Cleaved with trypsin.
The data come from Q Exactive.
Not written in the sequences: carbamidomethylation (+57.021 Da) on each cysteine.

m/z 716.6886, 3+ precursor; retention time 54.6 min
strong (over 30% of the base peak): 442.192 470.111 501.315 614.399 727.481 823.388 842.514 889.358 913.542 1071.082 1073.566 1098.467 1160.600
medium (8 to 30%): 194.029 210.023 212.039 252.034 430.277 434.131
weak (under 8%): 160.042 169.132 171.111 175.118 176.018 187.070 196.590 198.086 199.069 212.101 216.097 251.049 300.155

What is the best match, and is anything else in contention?
AVEDACSGVVSCADILAIAAR, 99%

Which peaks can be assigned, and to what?
b2 171.11, y1 175.12, internal DA 187.07, b3 300.16, y4 430.28, internal DACS 434.13, y5 501.32, y6 614.40, y7 727.48, y8 842.51, b9 889.36, y9 913.54, y10 1073.57, y11 1160.60